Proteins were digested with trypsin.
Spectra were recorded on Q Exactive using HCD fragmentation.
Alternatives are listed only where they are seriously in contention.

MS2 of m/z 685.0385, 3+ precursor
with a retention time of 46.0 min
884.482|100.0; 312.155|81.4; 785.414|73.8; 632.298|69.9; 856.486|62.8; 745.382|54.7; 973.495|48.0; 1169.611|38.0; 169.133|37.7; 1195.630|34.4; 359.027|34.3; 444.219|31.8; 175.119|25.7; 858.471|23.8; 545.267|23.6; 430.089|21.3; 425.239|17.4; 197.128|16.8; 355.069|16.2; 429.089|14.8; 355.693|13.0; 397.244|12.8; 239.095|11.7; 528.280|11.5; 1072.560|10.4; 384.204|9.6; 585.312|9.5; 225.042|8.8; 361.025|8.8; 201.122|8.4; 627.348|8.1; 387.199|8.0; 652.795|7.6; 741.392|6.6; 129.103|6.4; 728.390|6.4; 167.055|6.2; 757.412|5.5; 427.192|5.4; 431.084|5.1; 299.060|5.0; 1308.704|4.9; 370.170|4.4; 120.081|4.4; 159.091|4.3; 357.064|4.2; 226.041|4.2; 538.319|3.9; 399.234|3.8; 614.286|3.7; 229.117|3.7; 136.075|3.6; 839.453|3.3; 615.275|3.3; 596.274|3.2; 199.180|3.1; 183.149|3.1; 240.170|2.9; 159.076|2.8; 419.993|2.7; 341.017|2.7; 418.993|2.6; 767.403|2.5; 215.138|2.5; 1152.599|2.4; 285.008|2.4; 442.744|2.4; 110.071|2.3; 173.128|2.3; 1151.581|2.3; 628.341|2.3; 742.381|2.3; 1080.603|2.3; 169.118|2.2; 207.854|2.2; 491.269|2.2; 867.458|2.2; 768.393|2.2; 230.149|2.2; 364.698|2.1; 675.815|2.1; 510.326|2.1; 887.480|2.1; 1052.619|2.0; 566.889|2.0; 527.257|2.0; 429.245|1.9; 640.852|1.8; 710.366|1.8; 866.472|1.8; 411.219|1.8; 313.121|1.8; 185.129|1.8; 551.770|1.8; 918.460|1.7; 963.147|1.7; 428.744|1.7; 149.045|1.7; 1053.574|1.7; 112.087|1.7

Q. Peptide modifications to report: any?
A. Negative.

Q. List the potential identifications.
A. {"RIEEVTGVPVDIISTGPDR": "high, 99%"}

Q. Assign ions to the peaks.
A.
175.119 y1
387.199 y3
444.219 y4
545.267 y5
632.298 y6
745.382 y7
858.471 y8
973.495 y9
1072.560 y10
1169.611 y11
585.312 y11++
399.234 b3
528.280 b4
627.348 b5
728.390 b6
364.698 b6++
785.414 b7
884.482 b8
442.744 b8++
491.269 b9++
1080.603 b10
1195.630 b11
1308.704 b12
370.170 y3-NH3
427.192 y4-NH3
527.257 y5-H2O
614.286 y6-H2O
615.275 y6-NH3
1152.599 y11-NH3
355.693 b6-H2O++
767.403 b7-H2O
768.393 b7-NH3
384.204 b7-H2O++
866.472 b8-H2O
867.458 b8-NH3
856.486 a8
159.076 int(TG)
169.133 int(VP-CO)
173.128 int(VT-CO)
197.128 int(VP)
201.122 int(VT)
229.117 int(EV)
312.155 int(PVD)
425.239 int(PVDI)
538.319 int(PVDII)
112.087 imm(R-NH3)

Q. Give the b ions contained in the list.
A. b3, b4, b5, b6, b7, b8, b9, b10, b11 and b12.

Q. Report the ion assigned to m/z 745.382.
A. The signal at m/z 745.382 corresponds to y7, namely the last 7 residues (ISTGPDR), charge 1+.